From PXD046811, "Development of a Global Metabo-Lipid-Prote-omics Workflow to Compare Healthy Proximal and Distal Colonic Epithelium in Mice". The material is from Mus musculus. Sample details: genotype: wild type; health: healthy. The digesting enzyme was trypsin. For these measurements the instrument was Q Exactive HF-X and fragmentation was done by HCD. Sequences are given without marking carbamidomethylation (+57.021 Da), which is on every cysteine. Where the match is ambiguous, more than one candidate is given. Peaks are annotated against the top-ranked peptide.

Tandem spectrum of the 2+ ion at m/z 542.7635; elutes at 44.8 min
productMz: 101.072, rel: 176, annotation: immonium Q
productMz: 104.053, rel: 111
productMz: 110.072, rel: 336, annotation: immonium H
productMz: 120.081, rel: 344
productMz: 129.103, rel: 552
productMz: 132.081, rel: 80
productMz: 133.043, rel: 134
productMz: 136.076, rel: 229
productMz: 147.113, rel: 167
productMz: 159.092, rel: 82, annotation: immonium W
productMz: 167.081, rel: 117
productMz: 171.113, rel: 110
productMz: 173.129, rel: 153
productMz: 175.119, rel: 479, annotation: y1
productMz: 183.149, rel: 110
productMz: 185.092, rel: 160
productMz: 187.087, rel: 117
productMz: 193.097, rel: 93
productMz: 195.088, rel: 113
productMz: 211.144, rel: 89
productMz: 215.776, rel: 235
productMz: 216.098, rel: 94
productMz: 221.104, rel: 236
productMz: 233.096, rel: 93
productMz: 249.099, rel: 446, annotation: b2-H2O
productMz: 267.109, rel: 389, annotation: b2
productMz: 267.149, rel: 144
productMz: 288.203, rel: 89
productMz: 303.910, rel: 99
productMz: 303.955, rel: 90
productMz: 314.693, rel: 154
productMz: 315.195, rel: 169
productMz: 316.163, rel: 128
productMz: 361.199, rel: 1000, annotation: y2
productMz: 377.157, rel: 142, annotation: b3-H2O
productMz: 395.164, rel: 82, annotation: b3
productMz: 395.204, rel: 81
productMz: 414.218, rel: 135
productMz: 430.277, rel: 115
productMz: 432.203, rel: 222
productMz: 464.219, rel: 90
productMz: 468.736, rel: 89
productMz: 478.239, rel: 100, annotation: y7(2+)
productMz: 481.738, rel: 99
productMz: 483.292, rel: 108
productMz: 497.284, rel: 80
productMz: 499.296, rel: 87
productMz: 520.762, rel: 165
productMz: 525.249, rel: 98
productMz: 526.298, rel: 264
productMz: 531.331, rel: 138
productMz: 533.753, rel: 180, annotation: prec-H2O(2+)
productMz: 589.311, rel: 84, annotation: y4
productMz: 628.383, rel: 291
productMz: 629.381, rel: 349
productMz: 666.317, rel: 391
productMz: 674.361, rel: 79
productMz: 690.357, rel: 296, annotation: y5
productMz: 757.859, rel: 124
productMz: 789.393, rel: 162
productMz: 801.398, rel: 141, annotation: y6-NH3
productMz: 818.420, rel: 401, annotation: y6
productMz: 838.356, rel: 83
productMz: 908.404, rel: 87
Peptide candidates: {"EHQTLDWR": 0.99}
Modifications: none; Mass error: +2.5 ppm; Explained intensity: 36%; Bond coverage: 6 of 7; Neutral mass: 1083.512 Da; Order taken from the database: L5-D6